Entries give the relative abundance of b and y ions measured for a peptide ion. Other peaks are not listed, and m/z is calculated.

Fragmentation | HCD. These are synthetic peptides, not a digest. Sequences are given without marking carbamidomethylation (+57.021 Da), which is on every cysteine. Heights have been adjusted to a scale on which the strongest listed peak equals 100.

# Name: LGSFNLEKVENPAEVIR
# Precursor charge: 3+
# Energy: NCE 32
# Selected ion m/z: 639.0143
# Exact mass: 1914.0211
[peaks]
- 171.113   31% b2
- 175.119   21% y1
- 258.145   21% b3
- 288.203   9% y2
- 294.179   3% y5(2+)
- 342.706   42% y6(2+)
- 387.271   20% y3
- 399.727   3% y7(2+)
- 405.213   3% b4
- 516.314   37% y4
- 519.256   5% b5
- 559.298   2% b10(2+)
- 577.830   12% y10(2+)
- 587.351   31% y5
- 616.320   4% b11(2+)
- 632.340   4% b6
- 642.351   13% y11(2+)
- 684.404   100% y6
- 698.893   10% y12(2+)
- 755.915   25% y13(2+)
- 761.383   5% b7
- 798.447   26% y7
- 829.449   12% y14(2+)
- 872.965   15% y15(2+)
- 889.478   4% b8
- 901.476   36% y16(2+)
- 927.489   31% y8
- 988.546   4% b9
- 1026.558   25% y9
- 1117.589   7% b10
- 1154.653   13% y10
- 1231.632   4% b11
- 1283.695   7% y11
END

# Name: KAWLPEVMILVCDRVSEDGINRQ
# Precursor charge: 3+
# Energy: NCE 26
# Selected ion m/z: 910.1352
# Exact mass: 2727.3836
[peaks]
- 147.076   17% y1
- 200.139   6% b2
- 386.219   7% b3
- 499.303   37% b4
- 587.326   17% y5
- 774.365   2% y13(2+)
- 830.907   2% y14(2+)
- 856.455   2% b14(2+)
- 887.449   3% y15(2+)
- 952.969   4% y16(2+)
- 1002.504   4% y17(2+)
- 1067.025   3% y18(2+)
- 1071.540   6% b18(2+)
- 1115.551   100% y19(2+)
- 1172.093   16% y20(2+)
- 1173.597   3% y10
- 1265.133   7% y21(2+)
- 1300.652   9% y22(2+)
END

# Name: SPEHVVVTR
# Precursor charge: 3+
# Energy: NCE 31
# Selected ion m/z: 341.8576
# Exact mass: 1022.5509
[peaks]
- 175.119   41% y1
- 185.092   4% b2
- 188.121   1% y3(2+)
- 226.100   2% b4(2+)
- 237.655   2% y4(2+)
- 276.167   31% y2
- 314.135   1% b3
- 355.719   48% y6(2+)
- 375.235   100% y3
- 420.240   10% y7(2+)
- 425.227   6% b8(2+)
- 451.194   13% b4
- 468.767   13% y8(2+)
- 474.303   91% y4
- 550.262   7% b5
- 573.372   61% y5
- 649.330   1% b6
- 710.431   20% y6
- 839.473   8% y7
- 849.446   1% b8
END

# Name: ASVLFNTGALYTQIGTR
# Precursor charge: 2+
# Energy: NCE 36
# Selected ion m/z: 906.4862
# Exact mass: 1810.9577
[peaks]
- 159.076   20% b2
- 175.119   36% y1
- 258.145   100% b3
- 276.167   7% y2
- 333.188   52% y3
- 371.229   27% b4
- 446.272   27% y4
- 476.267   2% y8(2+)
- 518.297   2% b5
- 574.331   23% y5
- 675.378   48% y6
- 838.442   66% y7
- 951.526   48% y8
- 1022.563   27% y9
- 1079.584   86% y10
- 1137.594   2% b11
- 1180.632   52% y11
- 1294.675   70% y12
- 1441.743   50% y13
- 1554.828   7% y14
END

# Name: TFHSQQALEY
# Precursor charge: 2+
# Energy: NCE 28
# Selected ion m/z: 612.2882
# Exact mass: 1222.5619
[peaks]
- 182.081   62% y1
- 311.124   12% y2
- 365.169   9% b6(2+)
- 386.182   9% b3
- 400.688   27% b7(2+)
- 424.208   4% y3
- 457.230   11% b8(2+)
- 473.214   4% b4
- 521.751   3% b9(2+)
- 601.273   12% b5
- 729.331   30% b6
- 800.369   100% b7
- 913.453   67% b8
- 1042.495   45% b9
END

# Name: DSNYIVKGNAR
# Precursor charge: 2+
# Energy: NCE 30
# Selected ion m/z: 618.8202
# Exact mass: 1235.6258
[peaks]
- 175.119   6% y1
- 203.066   6% b2
- 317.109   35% b3
- 379.238   8% y7(2+)
- 417.220   52% y4
- 460.769   21% y8(2+)
- 480.173   52% b4
- 517.791   20% y9(2+)
- 545.315   57% y5
- 561.307   31% y10(2+)
- 593.257   15% b5
- 644.384   100% y6
- 692.325   4% b6
- 757.468   61% y7
- 920.531   19% y8
- 1034.574   5% y9
END

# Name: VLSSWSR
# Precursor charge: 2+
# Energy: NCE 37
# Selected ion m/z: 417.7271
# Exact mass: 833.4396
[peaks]
- 175.119   25% y1
- 213.160   10% b2
- 262.151   6% y2
- 448.230   8% y3
- 535.262   15% y4
- 622.294   100% y5
- 735.378   25% y6
END

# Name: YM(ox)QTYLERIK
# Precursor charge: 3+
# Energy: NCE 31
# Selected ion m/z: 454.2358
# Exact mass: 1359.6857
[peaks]
- 147.113   14% y1
- 208.653   3% y3(2+)
- 260.197   5% y2
- 273.174   3% y4(2+)
- 311.106   27% b2
- 329.716   12% y5(2+)
- 411.248   10% y6(2+)
- 416.298   25% y3
- 439.165   11% b3
- 461.771   11% y7(2+)
- 525.801   12% y8(2+)
- 540.212   23% b4
- 545.341   99% y4
- 599.318   31% y9(2+)
- 658.425   100% y5
- 703.276   3% b5
- 821.488   44% y6
- 922.536   35% y7
END

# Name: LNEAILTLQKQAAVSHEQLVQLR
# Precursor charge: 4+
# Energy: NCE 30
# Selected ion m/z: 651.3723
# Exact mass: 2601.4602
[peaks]
- 175.119   8% y1
- 228.134   57% b2
- 288.203   2% y2
- 357.177   21% b3
- 416.262   13% y3
- 428.214   20% b4
- 511.791   17% y8(2+)
- 515.330   15% y4
- 536.306   8% y14(3+)
- 541.298   5% b5
- 555.307   21% y9(2+)
- 573.325   10% b16(3+)
- 604.841   10% y10(2+)
- 616.687   12% y16(3+)
- 628.414   9% y5
- 640.359   20% y11(2+)
- 650.369   42% y17(3+)
- 654.382   2% b6
- 675.878   24% y12(2+)
- 688.064   100% y18(3+)
- 725.758   81% y19(3+)
- 739.907   24% y13(2+)
- 749.438   77% y20(3+)
- 756.473   27% y6
- 792.452   83% y21(3+)
- 803.955   44% y14(2+)
- 830.466   50% y22(3+)
- 859.483   20% b16(2+)
- 867.984   29% y15(2+)
- 885.515   31% y7
- 924.526   26% y16(2+)
- 975.050   50% y17(2+)
- 1022.574   16% y8
- 1031.592   36% y18(2+)
- 1088.134   7% y19(2+)
- 1109.606   20% y9
- 1123.653   5% y20(2+)
- 1208.675   5% y10
- 1279.712   5% y11
- 1350.749   6% y12
- 1478.807   1% y13
END

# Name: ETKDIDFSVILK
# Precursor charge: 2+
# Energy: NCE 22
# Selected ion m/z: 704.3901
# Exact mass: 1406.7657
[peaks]
- 260.197   25% y2
- 589.345   75% y10(2+)
- 639.869   100% y11(2+)
- 706.450   50% y6
- 821.477   50% y7
- 1049.588   50% y9
END

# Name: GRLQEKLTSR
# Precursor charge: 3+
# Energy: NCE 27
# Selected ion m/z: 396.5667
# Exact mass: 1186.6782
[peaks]
- 175.119   13% y1
- 214.130   6% b2
- 238.645   5% y4(2+)
- 262.151   8% y2
- 302.692   9% y5(2+)
- 327.214   7% b3
- 356.709   4% b6(2+)
- 363.199   83% y3
- 367.214   2% y6(2+)
- 413.251   29% b7(2+)
- 455.272   29% b4
- 463.775   2% b8(2+)
- 476.283   100% y4
- 487.785   4% y8(2+)
- 584.315   60% b5
- 604.378   13% y5
- 712.410   24% b6
- 733.420   4% y6
END

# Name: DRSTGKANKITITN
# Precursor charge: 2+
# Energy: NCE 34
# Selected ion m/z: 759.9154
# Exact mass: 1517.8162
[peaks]
- 133.061   16% y1
- 234.108   56% y2
- 272.135   9% b2
- 347.193   5% y3
- 359.167   4% b3
- 415.709   5% b8(2+)
- 448.240   5% y4
- 460.215   4% b4
- 479.757   56% b9(2+)
- 517.237   5% b5
- 536.299   59% b10(2+)
- 561.324   5% y5
- 586.823   88% b11(2+)
- 643.365   100% b12(2+)
- 645.331   16% b6
- 689.419   3% y6
- 693.889   49% b13(2+)
- 702.402   13% y13(2+)
- 716.369   12% b7
- 830.411   17% b8
- 958.506   31% b9
- 1071.591   21% b10
- 1172.638   4% b11
END

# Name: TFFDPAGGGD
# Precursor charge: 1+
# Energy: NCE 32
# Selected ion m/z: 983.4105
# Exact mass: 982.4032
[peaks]
- 191.066   3% y2
- 249.123   16% b2
- 305.109   9% y4
- 376.146   10% y5
- 396.192   3% b3
- 473.199   100% y6
- 511.219   8% b4
- 588.226   16% y7
- 679.309   5% b6
- 736.330   6% b7
- 793.352   6% b8
END